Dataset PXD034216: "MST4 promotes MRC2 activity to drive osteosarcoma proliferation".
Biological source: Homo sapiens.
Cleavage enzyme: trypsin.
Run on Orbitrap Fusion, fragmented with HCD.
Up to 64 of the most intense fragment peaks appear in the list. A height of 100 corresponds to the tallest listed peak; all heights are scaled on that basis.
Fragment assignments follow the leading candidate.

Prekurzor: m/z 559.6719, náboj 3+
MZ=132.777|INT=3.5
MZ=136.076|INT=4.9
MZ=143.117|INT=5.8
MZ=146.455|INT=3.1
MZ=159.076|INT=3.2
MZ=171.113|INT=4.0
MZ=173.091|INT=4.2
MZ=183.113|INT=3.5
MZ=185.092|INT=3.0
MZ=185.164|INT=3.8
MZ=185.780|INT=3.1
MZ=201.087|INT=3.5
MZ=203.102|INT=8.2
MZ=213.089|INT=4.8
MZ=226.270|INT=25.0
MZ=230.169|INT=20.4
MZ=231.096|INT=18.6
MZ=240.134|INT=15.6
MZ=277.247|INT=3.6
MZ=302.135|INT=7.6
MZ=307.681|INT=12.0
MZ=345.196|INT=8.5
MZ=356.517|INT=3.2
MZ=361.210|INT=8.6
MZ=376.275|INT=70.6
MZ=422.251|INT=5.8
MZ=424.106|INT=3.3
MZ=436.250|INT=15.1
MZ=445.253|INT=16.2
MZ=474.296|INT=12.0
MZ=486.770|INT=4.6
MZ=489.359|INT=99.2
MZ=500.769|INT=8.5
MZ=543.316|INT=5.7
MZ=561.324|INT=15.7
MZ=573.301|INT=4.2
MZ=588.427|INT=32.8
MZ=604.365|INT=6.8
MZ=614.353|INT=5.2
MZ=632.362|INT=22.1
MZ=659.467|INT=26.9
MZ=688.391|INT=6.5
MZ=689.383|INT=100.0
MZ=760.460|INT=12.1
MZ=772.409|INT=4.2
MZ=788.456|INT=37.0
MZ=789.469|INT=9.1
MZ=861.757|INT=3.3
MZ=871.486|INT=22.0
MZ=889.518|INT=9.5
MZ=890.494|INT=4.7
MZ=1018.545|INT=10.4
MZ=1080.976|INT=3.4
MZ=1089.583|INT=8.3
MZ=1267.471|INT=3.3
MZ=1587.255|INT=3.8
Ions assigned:
  376.275 y1
  489.359 y2
  588.427 y3
  659.467 y4
  361.210 b1
  474.296 b2
  561.324 b3
  632.362 b4
  689.383 b5
  788.456 b6
  1018.545 b8
  1089.583 b9
  543.316 b3-H2O
  614.353 b4-H2O
  871.486 b7-H2O
  604.365 a4
  760.460 a6
  143.117 internal AV-CO
  159.076 internal SA
  171.113 internal AV
  173.091 internal EA-CO
  201.087 internal EA
  203.102 internal TE-CO
  213.089 internal TE-H2O
  231.096 internal TE
  302.135 internal TEA
  230.169 cleaved tag
First choice: (+229.16)-MLSAGVTEAVLK(+229.16)
ID confidence: almost certain
Elemental formula: C69[13C]8H135N15[15N]2O21S | Calculated mass: 1675.9948 Da | Intensity explained: 74% | Cleavages seen: 10 of 11 | Protein: Rap1 GTPase-GDP dissociation stimulator 1 (RAP1GDS1, P52306) | Protein positions: 398-409 | Protein's organism: Homo sapiens | Observed mass: 1675.994 Da | Stretches of unproven order: T7-E8